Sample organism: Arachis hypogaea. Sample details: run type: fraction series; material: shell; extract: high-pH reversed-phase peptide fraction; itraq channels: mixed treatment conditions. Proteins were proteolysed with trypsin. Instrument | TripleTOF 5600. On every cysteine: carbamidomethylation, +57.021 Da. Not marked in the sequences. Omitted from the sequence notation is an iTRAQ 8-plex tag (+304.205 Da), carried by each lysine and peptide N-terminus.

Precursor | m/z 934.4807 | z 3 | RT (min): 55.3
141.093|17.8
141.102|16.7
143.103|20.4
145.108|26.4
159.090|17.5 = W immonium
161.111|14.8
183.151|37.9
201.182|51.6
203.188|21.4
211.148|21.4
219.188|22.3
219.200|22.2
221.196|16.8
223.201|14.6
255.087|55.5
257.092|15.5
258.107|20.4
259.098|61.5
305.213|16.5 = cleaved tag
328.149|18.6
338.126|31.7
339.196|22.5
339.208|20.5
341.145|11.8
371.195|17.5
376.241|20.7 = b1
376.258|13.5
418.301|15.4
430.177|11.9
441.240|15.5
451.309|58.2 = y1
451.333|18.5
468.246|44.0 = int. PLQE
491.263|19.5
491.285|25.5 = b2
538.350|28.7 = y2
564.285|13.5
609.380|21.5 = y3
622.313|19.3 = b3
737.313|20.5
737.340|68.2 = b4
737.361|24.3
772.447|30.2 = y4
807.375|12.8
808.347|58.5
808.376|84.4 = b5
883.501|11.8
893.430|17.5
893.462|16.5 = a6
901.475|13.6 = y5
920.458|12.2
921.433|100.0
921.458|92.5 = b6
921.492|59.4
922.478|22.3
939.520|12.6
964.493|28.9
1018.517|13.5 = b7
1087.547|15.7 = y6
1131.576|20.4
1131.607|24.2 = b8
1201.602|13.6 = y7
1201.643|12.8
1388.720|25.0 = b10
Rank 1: ADMDALPLQELVNWEYASK (almost certain, 99%)
Calculated mass: 2800.4567 Da; Precursor error: -13.0 ppm; Intensity explained: 37%; Cleavages seen: 16 of 18; Protein: Peptidase M20 dimerisation domain-containing protein (Ahy_A10g048892, A0A445B644); Location: 102-120; Taxon: Arachis hypogaea; Measured neutral mass: 2800.420 Da; Stretches of unproven order: Q9-E10, L11-V12